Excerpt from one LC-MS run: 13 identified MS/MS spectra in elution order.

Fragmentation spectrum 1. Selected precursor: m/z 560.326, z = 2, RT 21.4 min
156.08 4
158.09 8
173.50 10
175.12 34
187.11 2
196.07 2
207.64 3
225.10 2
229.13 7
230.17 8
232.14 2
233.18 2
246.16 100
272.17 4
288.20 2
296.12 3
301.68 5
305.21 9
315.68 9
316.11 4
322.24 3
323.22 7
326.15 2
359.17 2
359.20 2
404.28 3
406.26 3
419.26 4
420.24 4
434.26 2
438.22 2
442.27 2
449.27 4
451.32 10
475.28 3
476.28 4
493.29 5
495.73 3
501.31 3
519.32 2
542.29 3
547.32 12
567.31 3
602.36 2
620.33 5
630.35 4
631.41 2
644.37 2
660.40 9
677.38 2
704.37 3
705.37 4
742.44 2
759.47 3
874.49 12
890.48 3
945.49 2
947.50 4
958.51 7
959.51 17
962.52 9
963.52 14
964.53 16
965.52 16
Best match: [TMTpro]-NGALVDAR
Posterior probability: 99%
PTMs: a TMTpro tag on the N-terminus
Monoisotopic mass: 1118.6369 Da
Intensity explained: 46%
Ions assigned: y2 246.16; y1 175.12; b6 874.49; b3 547.32; b4 660.40; cleaved tag 305.21; y1-NH3 158.09; y2-NH3 229.13; b2 476.28; b1 419.26; b5 759.47; a3 519.32; y6 644.37; b5-NH3 742.44

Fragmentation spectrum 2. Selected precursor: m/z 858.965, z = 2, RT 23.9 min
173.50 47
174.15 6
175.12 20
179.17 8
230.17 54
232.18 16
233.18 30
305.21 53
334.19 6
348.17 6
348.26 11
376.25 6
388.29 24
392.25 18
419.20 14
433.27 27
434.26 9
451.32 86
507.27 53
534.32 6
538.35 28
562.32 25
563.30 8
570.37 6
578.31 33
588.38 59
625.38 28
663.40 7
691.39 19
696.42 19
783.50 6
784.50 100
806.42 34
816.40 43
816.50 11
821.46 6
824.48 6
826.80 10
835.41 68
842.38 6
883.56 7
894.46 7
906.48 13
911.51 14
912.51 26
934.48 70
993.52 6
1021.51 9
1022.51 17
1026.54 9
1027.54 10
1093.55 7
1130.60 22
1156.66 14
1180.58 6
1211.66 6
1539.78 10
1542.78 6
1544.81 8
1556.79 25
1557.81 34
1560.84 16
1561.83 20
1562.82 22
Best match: [TMTpro]-SDAIDSQASSK[TMTpro]
Posterior probability: 99%
PTMs: a TMTpro tag on the N-terminus and a TMTpro tag on K11
Monoisotopic mass: 1715.9187 Da
Intensity explained: 31%
Protein: Osteopontin (Spp1, P08721)
Ions assigned: y1 451.32; b2 507.27; cleaved tag 305.21; b5 806.42; b3 578.31; y3 625.38; y2 538.35; y4 696.42; b4 691.39; b1 392.25; y6 911.51; y7 isotope 1027.54; b7 1021.51; y7 1026.54; a4 663.40; y5 824.48; a7 993.52

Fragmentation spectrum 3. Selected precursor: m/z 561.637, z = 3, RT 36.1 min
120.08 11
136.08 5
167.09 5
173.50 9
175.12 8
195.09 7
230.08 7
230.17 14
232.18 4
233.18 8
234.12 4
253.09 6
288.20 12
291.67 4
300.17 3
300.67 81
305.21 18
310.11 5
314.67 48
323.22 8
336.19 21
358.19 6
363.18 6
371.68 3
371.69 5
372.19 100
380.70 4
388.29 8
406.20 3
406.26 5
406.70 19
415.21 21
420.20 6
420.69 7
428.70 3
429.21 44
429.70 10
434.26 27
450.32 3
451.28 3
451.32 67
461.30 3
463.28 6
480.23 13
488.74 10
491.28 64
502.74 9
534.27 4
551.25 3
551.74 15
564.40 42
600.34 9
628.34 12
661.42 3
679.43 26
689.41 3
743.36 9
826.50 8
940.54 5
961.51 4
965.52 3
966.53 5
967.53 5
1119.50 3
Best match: [TMTpro]-EGHDNFDLK[TMTpro]
Posterior probability: 99%
PTMs: a TMTpro tag on the N-terminus and a TMTpro tag on K9
Monoisotopic mass: 1681.8921 Da
Intensity explained: 65%
Protein: Zinc finger FYVE-type containing 19 (Zfyve19, A0A8I6GL48)
Ions assigned: b4^2+ 372.19; y1 451.32; b2 491.28; b3^2+ 314.67; b5^2+ 429.21; y2 564.40; b1 434.26; y3 679.43; cleaved tag 305.21; b7-NH3^2+ 551.74; b3 628.34; imm. F 120.08; a3 600.34; b4 743.36; b6^2+ 502.74; y4 826.50; b5-NH3^2+ 420.69; DN internal 230.08; GH internal 195.09; b4-H2O^2+ 363.18; b5-H2O^2+ 420.20; HD internal 253.09; a2 463.28; GH-CO internal 167.09; GHD internal 310.11; y5 940.54; a1 406.26; y3-H2O 661.42; b7-H2O^2+ 551.25; b7 1119.50

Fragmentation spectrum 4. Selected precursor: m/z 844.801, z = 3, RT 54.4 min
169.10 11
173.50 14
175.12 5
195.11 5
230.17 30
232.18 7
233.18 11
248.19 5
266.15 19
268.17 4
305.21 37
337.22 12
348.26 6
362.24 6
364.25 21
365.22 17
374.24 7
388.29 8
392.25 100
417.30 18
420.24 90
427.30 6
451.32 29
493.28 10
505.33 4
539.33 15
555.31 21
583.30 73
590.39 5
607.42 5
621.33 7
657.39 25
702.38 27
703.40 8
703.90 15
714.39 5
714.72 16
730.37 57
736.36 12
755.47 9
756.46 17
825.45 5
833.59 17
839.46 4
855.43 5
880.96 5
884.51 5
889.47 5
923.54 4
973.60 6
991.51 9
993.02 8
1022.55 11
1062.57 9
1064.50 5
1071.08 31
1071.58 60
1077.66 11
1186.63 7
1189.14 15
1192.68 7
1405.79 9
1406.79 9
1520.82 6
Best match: [TMTpro]-SPPAVQQDNVDEDLIRK[TMTpro]
Posterior probability: 99%
PTMs: a TMTpro tag on the N-terminus and a TMTpro tag on K17
Monoisotopic mass: 2531.3841 Da
Intensity explained: 49%
Protein: Ubiquitin-like modifier-activating enzyme 1 (Uba1, Q5U300)
Ions assigned: b1 392.25; y16^2+ isotope 1071.58; cleaved tag 305.21; y16^2+ 1071.08; y1 451.32; b4 657.39; a1 364.25; PPA internal 266.15; y4^2+ 417.30; b5 756.46; y4 833.59; PPAV internal 365.22; y6^2+ 539.33; y15^2+ 1022.55; y6 1077.66; PPAVQ internal 493.28; y16-NH3^2+ 1062.57; y9 isotope 1406.79; y9 1405.79; y9^2+ 703.40; y7 1192.68; PPAVQQ internal 621.33; y10 1520.82; y2 607.42; y2-NH3 590.39; y16^3+ 714.39; b6 884.51; PAV internal 268.17

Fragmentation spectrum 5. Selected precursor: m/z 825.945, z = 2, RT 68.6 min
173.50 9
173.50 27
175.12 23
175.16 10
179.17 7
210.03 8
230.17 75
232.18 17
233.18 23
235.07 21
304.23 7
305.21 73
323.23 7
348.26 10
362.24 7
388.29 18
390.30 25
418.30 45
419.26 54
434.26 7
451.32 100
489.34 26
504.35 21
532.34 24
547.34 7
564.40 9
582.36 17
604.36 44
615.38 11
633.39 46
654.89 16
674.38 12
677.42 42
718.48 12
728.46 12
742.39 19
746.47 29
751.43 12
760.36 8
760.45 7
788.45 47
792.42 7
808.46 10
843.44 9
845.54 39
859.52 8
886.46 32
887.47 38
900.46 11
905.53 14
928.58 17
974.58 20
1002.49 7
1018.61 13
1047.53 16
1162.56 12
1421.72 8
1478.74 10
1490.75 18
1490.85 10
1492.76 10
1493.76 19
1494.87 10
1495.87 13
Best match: [TMTpro]-LADFGTC[Carbamidomethyl]MK[TMTpro]
Posterior probability: 99%
PTMs: a TMTpro tag on the N-terminus, carbamidomethylation on C7 and a TMTpro tag on K9
Monoisotopic mass: 1649.8766 Da
Intensity explained: 31%
Ions assigned: y1 451.32; cleaved tag 305.21; b1 418.30; b3 604.36; b2 489.34; a1 390.30; y3 742.39; y2 582.36; y6 1047.53; b4 751.43; y7 1162.56; y5 900.46; b5 808.46; y4 843.44

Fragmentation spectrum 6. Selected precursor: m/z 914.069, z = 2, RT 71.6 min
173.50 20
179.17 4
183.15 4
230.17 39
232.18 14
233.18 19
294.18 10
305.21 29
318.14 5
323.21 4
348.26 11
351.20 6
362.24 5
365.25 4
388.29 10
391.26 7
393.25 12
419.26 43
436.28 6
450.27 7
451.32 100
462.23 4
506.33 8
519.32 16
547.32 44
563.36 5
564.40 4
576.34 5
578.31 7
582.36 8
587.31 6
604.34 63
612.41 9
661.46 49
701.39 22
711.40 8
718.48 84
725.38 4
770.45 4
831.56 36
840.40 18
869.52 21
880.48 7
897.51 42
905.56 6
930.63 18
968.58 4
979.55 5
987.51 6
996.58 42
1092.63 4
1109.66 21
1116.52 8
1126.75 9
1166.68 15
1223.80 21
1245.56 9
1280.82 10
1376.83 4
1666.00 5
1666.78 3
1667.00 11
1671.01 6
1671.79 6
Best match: [TMTpro]-NQGPPVVLGPIK[TMTpro]
Posterior probability: 99%
PTMs: a TMTpro tag on the N-terminus and a TMTpro tag on K12
Monoisotopic mass: 1826.1275 Da
Intensity explained: 75%
Protein: Microtubule-associated protein 6 (Map6, Q63560)
Ions assigned: y1 451.32; y4 718.48; b3 604.34; y3 661.46; b2 547.32; b1 419.26; b6 897.51; b7 996.58; y5 831.56; cleaved tag 305.21; b4 701.39; b8 1109.66; y9 1223.80; a6 869.52; y6 930.63; a2 519.32; b9 1166.68; PPVV internal 393.25; y10 1280.82; PPV internal 294.18; y9^2+ 612.41; y8 1126.75; PPVVL internal 506.33; b6-NH3 880.48; a1 391.26; p-NH3^2+ 905.56; b3-NH3 587.31; GPPV internal 351.20; PPVVLG internal 563.36; b7-NH3 979.55; a3 576.34; y2 564.40; b8-NH3 1092.63; b11 1376.83; a7 968.58

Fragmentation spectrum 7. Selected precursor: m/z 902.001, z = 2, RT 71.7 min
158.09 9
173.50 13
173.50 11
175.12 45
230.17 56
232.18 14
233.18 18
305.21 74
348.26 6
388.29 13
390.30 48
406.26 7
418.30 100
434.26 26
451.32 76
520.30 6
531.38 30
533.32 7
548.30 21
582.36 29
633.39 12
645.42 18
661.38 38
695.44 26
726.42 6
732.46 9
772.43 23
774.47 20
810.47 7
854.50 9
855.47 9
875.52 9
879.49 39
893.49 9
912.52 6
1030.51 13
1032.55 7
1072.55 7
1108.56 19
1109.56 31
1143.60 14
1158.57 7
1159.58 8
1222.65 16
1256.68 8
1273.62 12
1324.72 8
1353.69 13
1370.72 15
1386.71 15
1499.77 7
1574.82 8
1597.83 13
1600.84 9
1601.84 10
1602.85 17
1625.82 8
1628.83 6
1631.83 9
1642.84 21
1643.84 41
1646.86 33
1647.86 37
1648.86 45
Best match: [TMTpro]-ILNSC[Carbamidomethyl]TDLMK[TMTpro]
Posterior probability: 99%
PTMs: a TMTpro tag on the N-terminus, carbamidomethylation on C5 and a TMTpro tag on K10
Monoisotopic mass: 1801.9927 Da
Intensity explained: 35%
Ions assigned: b1 418.30; y1 451.32; cleaved tag 305.21; a1 390.30; b2 531.38; y2 582.36; y3 695.44; b7 1108.56; b3 645.42; b4 732.46; p-NH3^2+ 893.49; y7 isotope 1159.58; y4 810.47; y7 1158.57

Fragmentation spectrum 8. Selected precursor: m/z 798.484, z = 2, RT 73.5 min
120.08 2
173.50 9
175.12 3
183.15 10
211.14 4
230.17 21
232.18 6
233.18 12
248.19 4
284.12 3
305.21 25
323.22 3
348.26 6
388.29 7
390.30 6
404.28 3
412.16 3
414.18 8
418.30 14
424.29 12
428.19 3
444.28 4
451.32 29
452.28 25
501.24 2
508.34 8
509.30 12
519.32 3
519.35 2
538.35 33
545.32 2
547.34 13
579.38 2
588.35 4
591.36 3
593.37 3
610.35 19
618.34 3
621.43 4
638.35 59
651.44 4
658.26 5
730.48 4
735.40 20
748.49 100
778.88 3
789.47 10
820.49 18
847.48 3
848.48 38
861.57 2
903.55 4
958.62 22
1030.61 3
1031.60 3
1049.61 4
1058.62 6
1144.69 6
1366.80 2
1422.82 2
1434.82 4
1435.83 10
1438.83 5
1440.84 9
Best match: [TMTpro]-FGEPIPISK[TMTpro]
Posterior probability: 99%
PTMs: a TMTpro tag on the N-terminus and a TMTpro tag on K9
Monoisotopic mass: 1594.9580 Da
Intensity explained: 68%
Protein: Fumarylacetoacetase (Fah, P25093)
Ions assigned: y4 748.49; b3 638.35; b5 848.48; y2 538.35; y1 451.32; cleaved tag 305.21; b1 452.28; y6 958.62; b4 735.40; a3 610.35; a5 820.49; b2 509.30; a1 424.29; PI-CO internal 183.15; p-H2O^2+ 789.47; b7 1058.62; y8 1144.69; y4-H2O 730.48; PI internal 211.14; y3 651.44; GEP internal 284.12; imm. F 120.08; y5 861.57

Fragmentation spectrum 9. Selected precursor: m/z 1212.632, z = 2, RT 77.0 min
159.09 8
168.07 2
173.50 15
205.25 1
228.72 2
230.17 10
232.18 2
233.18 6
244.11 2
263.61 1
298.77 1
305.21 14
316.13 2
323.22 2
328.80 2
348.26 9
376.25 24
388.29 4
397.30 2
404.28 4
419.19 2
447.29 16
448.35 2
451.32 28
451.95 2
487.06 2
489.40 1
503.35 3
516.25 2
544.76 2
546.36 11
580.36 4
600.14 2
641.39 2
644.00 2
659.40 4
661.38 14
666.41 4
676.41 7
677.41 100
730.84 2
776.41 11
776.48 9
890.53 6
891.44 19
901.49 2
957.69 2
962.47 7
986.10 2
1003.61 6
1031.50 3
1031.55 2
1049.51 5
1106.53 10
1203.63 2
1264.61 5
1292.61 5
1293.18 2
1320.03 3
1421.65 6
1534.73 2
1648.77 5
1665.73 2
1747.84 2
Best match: [TMTpro]-AAVDDDASGWELNVPEK[TMTpro]
Posterior probability: 99%
PTMs: a TMTpro tag on the N-terminus and a TMTpro tag on K17
Monoisotopic mass: 2423.2466 Da
Intensity explained: 77%
Ions assigned: y3 677.41; y1 451.32; b1 376.25; b6 891.44; b2 447.29; b4 661.38; cleaved tag 305.21; b5 776.41; b3 546.36; b9 1106.53; a1 348.26; y4 776.48; imm. W 159.09; b7 962.47; b11 1421.65; y5 890.53; y6 1003.61; b8 1049.51; b13 1648.77; a10 1264.61; b10 1292.61; y2 580.36; y3-H2O 659.40; b8-H2O 1031.50; b14 1747.84; WE internal 316.13; b12 1534.73; GW internal 244.11; p-H2O^2+ 1203.63

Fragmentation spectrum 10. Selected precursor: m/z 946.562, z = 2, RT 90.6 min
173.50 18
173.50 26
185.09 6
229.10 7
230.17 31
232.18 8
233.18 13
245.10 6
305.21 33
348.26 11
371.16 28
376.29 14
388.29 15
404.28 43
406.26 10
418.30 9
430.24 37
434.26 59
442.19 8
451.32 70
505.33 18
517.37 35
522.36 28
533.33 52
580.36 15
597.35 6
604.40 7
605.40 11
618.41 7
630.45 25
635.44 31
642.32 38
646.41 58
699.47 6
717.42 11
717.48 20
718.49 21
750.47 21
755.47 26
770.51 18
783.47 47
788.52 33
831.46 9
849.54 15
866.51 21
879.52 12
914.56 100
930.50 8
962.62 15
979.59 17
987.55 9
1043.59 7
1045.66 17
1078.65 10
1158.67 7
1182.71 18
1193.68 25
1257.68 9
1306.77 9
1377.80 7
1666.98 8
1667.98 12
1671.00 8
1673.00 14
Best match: [TMTpro]-EVLHM[Oxidation]LVDLAK[TMTpro]
Posterior probability: 99%
PTMs: a TMTpro tag on the N-terminus, oxidation on M5 and a TMTpro tag on K11
Monoisotopic mass: 1891.1098 Da
Intensity explained: 55%
Protein: Glucose-6-phosphate isomerase (Gpi, Q6P6V0)
Ions assigned: p-CH4SO^2+ 914.56; y1 451.32; b1 434.26; b3 646.41; b2 533.33; b4 783.47; cleaved tag 305.21; y3 635.44; y2 522.36; a4 755.47; b8-CH4SO 1193.68; b5-CH4SO 866.51; y4 750.47; a2 505.33; y8-CH4SO 1182.71; y7-CH4SO 1045.66; b6-CH4SO 979.59; y6 962.62; y5 849.54; a1 406.26; b7-CH4SO 1078.65; b9-CH4SO 1306.77; b8 1257.68; b5 930.50; b10-CH4SO 1377.80; b6 1043.59; a3 618.41

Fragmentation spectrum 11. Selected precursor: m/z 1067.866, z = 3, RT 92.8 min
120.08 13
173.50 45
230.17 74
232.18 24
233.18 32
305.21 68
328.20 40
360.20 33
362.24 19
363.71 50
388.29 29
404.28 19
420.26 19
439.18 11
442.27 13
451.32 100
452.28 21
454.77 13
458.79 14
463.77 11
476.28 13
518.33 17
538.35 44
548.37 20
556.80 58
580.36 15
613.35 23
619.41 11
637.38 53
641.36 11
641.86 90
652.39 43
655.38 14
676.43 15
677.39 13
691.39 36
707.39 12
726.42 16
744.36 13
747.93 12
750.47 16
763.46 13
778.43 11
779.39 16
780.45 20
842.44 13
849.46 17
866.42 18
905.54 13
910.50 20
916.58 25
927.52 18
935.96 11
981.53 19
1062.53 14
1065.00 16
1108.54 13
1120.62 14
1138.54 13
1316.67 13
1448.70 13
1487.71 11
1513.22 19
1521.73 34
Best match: [TMTpro]-GNSSESIEAIREYEEEFFQNSK[TMTpro]
Posterior probability: 90%
PTMs: a TMTpro tag on the N-terminus and a TMTpro tag on K22
Monoisotopic mass: 3200.5759 Da
Intensity explained: 26%
Protein: Dynamin-like GTPase OPA1, mitochondrial (Opa1, Q2TA68)
Ions assigned: y1 451.32; cleaved tag 305.21; y2 538.35; y3 652.39; y4 780.45; y5-NH3 910.50; b1 362.24; y5 927.52; b6 866.42; b5 779.39; b2 476.28; imm. F 120.08; b8 1108.54

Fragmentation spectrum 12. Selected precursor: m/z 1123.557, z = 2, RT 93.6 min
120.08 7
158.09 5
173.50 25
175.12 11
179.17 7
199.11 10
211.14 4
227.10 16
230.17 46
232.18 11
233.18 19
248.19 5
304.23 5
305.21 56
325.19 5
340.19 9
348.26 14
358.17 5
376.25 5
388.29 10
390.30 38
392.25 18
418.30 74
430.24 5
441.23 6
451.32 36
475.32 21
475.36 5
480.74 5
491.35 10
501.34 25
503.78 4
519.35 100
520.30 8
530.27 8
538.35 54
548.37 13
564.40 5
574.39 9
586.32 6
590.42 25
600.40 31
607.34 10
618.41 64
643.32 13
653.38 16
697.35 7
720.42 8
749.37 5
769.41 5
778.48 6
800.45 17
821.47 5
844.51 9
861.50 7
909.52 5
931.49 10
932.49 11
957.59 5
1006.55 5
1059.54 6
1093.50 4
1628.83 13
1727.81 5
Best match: [TMTpro]-SQSLTNAFSFSESSFFR
Posterior probability: 90%
PTMs: a TMTpro tag on the N-terminus
Monoisotopic mass: 2245.0976 Da
Intensity explained: 15%
Protein: Synapsin-2 (Syn2, Q63537)
Ions assigned: cleaved tag 305.21; b1 392.25; y5 643.32; y1 175.12; b3 607.34; b4 720.42; b2 520.30; imm. F 120.08; b7 1006.55; b5 821.47; y1-NH3 158.09; y9 1093.50

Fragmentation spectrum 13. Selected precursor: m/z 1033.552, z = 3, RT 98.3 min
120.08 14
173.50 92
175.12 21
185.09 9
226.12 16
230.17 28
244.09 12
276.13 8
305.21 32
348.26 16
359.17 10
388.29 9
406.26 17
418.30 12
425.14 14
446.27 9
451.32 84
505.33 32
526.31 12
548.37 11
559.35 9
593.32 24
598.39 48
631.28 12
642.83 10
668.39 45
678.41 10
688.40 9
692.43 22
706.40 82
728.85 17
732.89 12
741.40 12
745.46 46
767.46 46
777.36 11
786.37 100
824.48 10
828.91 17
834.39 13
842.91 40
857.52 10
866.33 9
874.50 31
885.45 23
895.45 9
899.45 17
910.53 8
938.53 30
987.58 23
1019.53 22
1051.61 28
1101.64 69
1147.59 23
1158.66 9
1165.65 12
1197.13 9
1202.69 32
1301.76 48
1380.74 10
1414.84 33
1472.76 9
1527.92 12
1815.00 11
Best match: [TMTpro]-NSSLPSEQHGDDLIVTPFAQVLASLR
Posterior probability: 99%
PTMs: a TMTpro tag on the N-terminus
Monoisotopic mass: 3097.6369 Da
Intensity explained: 46%
Protein: 3',5'-cyclic-AMP phosphodiesterase 4B (Pde4b, P14646)
Ions assigned: b12^2+ 786.37; b4 706.40; y10 1101.64; y12 1301.76; b13^2+ 842.91; y13 1414.84; y11 1202.69; cleaved tag 305.21; b3 593.32; b8 1147.59; b7 1019.53; y1 175.12; b14^2+ 899.45; b11^2+ 728.85; imm. F 120.08; HGDD internal 425.14; b13-NH3^2+ 834.39; y14 1527.92; b12-H2O^2+ 777.36; y17 1815.00; a4 678.41; y8 857.52; b9^2+ 642.83; PS internal 185.09; y5 559.35; b4-H2O 688.40; y22^2+ 1197.13; y4 446.27

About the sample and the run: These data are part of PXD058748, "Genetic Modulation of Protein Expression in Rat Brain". Origin (species): Rattus norvegicus. Experimental condition: material: whole brain. Digestion was done with trypsin. Precursors were fragmented using HCD; instrument: Orbitrap Fusion.